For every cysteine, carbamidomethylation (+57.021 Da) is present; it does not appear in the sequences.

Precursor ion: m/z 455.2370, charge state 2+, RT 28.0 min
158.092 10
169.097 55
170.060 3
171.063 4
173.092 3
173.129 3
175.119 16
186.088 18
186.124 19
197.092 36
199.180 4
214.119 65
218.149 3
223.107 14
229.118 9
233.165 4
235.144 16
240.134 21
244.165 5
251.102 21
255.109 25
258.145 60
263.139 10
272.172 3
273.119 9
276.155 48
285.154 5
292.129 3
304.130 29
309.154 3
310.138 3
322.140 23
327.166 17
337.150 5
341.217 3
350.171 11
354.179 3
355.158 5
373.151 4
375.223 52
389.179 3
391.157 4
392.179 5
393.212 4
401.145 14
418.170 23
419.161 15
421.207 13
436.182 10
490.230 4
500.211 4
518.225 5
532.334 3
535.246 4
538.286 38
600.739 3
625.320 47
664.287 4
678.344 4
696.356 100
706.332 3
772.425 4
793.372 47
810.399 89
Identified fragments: 276.155 y2, 375.223 y3, 538.286 y4, 625.320 y5, 696.356 y6, 810.399 y7, 214.119 b2, 285.154 b3, 535.246 b5, 258.145 y2-H2O, 678.344 y6-H2O, 793.372 y7-NH3, 197.092 b2-NH3, 354.179 b4-H2O, 355.158 b4-NH3, 518.225 b5-NH3, 186.124 a2, 158.092 int NA-CO, 186.088 int NA, 223.107 int SY-CO, 229.118 int VE, 235.144 int YV-CO, 251.102 int SY, 255.109 int NAS-H2O, 263.139 int YV, 273.119 int NAS, 304.130 int ASY-H2O, 322.140 int ASY, 350.171 int SYV, 392.179 int YVE, 421.207 int ASYV, 436.182 int NASY
Peptide: VNASYVEK 0.99
Formula: C40H64N10O14
Precursor mass error: -1.0 ppm
Share of listed intensity explained: 77%
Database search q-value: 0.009
Order not fixed by the main ion series: E7-K8

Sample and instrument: The digest was prepared with trypsin. The peptide ions were fragmented by HCD; the mass spectrometer was Q Exactive.